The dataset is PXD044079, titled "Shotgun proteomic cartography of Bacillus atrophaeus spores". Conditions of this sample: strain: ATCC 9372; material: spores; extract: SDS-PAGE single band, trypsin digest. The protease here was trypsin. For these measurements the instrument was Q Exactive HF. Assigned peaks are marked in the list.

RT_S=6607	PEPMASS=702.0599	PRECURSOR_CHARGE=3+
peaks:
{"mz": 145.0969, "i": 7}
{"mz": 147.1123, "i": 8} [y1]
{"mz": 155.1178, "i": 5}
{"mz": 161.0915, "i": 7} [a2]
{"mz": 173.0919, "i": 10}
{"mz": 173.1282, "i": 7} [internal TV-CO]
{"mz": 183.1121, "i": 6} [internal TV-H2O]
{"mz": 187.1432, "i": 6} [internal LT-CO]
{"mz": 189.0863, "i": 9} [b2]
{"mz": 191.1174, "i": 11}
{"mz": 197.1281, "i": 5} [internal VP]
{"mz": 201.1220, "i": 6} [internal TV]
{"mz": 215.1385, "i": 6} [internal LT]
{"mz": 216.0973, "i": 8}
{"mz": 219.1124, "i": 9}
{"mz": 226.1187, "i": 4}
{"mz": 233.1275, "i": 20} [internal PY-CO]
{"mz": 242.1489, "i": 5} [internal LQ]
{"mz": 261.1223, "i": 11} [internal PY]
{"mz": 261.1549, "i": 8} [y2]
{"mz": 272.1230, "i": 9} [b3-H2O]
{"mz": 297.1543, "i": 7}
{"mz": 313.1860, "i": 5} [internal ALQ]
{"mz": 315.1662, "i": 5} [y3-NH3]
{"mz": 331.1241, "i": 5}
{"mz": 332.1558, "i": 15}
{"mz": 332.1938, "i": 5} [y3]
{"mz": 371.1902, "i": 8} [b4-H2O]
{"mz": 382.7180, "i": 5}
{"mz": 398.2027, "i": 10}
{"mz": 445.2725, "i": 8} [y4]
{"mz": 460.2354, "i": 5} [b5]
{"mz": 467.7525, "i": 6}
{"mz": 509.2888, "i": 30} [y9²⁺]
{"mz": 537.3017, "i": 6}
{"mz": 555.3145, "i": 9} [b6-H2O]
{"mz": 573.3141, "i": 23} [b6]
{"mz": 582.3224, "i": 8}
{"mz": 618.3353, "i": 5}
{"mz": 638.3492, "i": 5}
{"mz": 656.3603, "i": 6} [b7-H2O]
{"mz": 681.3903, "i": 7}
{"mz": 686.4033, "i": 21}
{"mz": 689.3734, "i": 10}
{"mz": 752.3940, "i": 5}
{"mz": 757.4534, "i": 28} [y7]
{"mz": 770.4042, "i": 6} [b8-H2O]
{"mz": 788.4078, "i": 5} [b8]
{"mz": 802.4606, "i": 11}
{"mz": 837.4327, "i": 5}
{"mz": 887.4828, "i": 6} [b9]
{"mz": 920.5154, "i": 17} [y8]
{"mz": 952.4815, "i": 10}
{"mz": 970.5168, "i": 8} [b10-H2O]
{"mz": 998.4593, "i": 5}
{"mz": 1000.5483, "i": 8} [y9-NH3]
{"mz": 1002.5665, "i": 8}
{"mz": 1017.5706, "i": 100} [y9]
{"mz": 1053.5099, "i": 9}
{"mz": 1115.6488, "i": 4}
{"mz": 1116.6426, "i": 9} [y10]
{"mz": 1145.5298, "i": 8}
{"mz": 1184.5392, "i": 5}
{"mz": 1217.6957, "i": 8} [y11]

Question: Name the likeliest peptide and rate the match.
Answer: TSTVALTNVTVPYALQIANK
Confidence: 0.99
Likely co-fragmented peptide: TNDVAGDGTTTATVLAQAMIR, 3+, precursor 702.69. Ions: b2 216.0973, b3 331.1241, y5 618.3353, y6 689.3734, y7 802.4606, y9 1002.5665